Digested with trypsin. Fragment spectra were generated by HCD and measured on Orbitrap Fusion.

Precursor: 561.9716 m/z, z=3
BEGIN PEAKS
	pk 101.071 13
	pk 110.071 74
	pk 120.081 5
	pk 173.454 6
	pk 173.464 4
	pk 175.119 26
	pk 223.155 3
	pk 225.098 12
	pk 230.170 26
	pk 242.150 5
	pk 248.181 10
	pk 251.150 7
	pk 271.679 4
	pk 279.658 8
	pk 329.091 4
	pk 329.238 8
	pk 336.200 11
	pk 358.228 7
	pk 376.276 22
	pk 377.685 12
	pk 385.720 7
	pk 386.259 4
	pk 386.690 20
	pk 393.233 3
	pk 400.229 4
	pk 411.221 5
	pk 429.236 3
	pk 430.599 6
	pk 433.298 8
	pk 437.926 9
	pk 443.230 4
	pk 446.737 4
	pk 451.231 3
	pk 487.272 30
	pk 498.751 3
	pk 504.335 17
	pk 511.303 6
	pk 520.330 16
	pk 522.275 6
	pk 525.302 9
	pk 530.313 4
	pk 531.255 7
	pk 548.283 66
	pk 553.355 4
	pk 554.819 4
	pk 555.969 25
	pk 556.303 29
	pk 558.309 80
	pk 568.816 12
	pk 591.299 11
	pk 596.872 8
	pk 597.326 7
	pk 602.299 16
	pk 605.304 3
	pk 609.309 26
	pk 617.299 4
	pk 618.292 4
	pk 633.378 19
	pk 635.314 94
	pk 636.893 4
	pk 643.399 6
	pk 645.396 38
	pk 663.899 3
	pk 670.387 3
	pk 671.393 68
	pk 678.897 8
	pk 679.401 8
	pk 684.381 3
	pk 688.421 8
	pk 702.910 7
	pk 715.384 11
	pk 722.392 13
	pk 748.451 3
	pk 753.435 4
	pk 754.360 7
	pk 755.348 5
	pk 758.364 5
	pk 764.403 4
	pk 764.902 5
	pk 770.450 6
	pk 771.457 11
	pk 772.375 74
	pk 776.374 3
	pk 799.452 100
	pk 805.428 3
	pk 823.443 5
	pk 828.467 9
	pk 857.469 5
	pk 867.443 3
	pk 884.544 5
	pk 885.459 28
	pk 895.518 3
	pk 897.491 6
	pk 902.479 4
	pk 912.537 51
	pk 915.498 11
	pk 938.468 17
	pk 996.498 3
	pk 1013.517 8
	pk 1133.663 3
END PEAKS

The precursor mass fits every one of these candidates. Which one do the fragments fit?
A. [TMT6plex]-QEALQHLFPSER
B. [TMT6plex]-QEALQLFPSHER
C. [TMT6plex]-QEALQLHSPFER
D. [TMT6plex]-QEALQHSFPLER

C, sequence [TMT6plex]-QEALQLHSPFER. Count the b and y ions that match: 11 for A, 12 for B, 17 for C and 9 for D.

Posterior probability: 0.99
Labelled peaks:
- imm(Q), 101.071
- imm(H), 110.071
- imm(F), 120.081
- y1, 175.119
- internal LH-CO, 223.155
- internal HS, 225.098
- intact tag, 230.170
- internal LQ, 242.150
- internal LH, 251.150
- b1, 358.228
- y6-H2O^2, 377.685
- y6^2, 386.690
- y7^2, 443.230
- y3, 451.231
- b2, 487.272
- y8-NH3^2, 498.751
- b7^2, 525.302
- a3, 530.313
- y4-NH3, 531.255
- y4, 548.283
- prec-H2O^3, 555.969
- prec-H2O^3+i, 556.303
- b3, 558.309
- b8^2, 568.816
- y5-H2O, 617.299
- y5-NH3, 618.292
- y5, 635.314
- a4, 643.399
- b4, 671.393
- y6-H2O, 754.360
- y6-NH3, 755.348
- a5, 771.457
- y6, 772.375
- b5, 799.452
- y7-H2O, 867.443
- a6, 884.544
- y7, 885.459
- b6-NH3, 895.518
- b6, 912.537
- y8-NH3, 996.498
- y8, 1013.517
Likely also present: [TMT6plex]-EQDLLSHEQK[TMT6plex]/3 at m/z 562.31, with y1 376.276, y2 504.335, b3 602.299, y3 633.378, b4 715.384, b5 828.467, y5 857.469, b6 915.498